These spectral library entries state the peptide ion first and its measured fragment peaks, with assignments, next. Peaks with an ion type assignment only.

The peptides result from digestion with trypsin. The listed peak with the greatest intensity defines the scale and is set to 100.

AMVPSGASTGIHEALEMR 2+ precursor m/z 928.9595
175.090 12 a2
185.091 1 PS internal
203.085 17 b2
302.153 2 b3
306.160 5 y2
313.151 4 PSGA internal
400.183 1 PSGAS internal
435.204 2 y3
548.286 2 y4
619.323 5 y5
748.366 6 y6
885.425 15 y7
998.507 3 y8
1055.531 10 y9
1156.576 7 y10
1225.595 1 y11-H2O
1243.609 14 y11
1314.647 5 y12
1371.669 11 y13
1440.690 2 y14-H2O
1458.699 8 y14
1537.744 9 y15-H2O
1555.754 100 y15
1636.810 2 y16-H2O
1654.820 8 y16
Probability: 90%